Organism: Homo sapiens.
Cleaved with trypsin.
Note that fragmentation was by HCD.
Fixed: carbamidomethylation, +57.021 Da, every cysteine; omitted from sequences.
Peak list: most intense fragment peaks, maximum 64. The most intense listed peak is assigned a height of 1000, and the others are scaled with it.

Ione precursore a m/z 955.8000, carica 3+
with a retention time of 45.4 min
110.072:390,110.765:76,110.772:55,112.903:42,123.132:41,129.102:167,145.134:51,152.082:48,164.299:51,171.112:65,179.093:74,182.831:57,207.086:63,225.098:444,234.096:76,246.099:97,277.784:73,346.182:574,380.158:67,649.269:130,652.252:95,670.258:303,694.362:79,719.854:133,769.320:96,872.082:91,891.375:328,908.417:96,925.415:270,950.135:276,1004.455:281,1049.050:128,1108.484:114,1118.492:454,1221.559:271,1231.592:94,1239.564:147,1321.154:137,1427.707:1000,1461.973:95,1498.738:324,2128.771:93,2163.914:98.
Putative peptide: HSSWGDVGVGGSLKAPVLNLNQGMDNGR
Confidence in the match: 0.90
Other possibilities: nothing close
Monoisotopic mass: 2864.3988 Da
Error: -7.2 ppm
Explained intensity: 80%
Measured neutral mass: 2864.378 Da
Order not shown by the fragments: H1-S2, S3-D6, G8-V9, G10-L13, P16-V17, N21-Q22, G23-D25, N26-R28
Peak labels:
110.072:390 immonium H,110.765:76 unassigned,110.772:55 unassigned,112.903:42 unassigned,123.132:41 unassigned,129.102:167 unassigned,145.134:51 unassigned,152.082:48 unassigned,164.299:51 unassigned,171.112:65 unassigned,179.093:74 unassigned,182.831:57 unassigned,207.086:63 b2-H2O,225.098:444 b2,234.096:76 unassigned,246.099:97 unassigned,277.784:73 unassigned,346.182:574 y3,380.158:67 y7-H2O++,649.269:130 y6,652.252:95 b6-H2O,670.258:303 b6,694.362:79 unassigned,719.854:133 b15++,769.320:96 b7,872.082:91 unassigned,891.375:328 y8,908.417:96 unassigned,925.415:270 b9,950.135:276 prec-NH3+++,1004.455:281 y9,1049.050:128 y21++,1108.484:114 b12-H2O,1118.492:454 y10,1221.559:271 b13-H2O,1231.592:94 y11,1239.564:147 b13,1321.154:137 y26++,1427.707:1000 y13,1461.973:95 unassigned,1498.738:324 y14,2128.771:93 unassigned,2163.914:98 unassigned.